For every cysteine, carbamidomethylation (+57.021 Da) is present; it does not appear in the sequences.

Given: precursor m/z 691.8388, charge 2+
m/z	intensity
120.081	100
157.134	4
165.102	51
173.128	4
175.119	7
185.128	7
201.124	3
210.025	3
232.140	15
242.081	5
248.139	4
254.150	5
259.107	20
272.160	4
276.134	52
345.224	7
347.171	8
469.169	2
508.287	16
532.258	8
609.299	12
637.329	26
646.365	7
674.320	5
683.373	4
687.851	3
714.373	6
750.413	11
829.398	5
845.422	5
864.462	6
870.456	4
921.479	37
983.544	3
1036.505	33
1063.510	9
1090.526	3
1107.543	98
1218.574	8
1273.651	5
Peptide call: FQADGNIEYIGR, confident, 99%
Molecular formula: C61H91N17O20 | Calculated monoisotopic mass: 1381.6626 Da | Intensity explained: 75%
Ions assigned: 120.08: imm. F | 175.12: y1 | 232.14: y2 | 248.14: a2 | 259.11: b2-NH3 | 276.13: b2 | 345.22: y3 | 347.17: b3 | 508.29: y4 | 609.30: y11-H2O++ | 637.33: y5 | 750.41: y6 | 864.46: y7 | 921.48: y8 | 1036.51: y9 | 1107.54: y10 | 1218.57: y11-NH3

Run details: The sample is from Pseudomonas aeruginosa PAO1. Sample details: strain: PAO1; material: cell lysate; medium: iron-starvation medium. enzyme=trypsin. Note that the instrument was Q Exactive.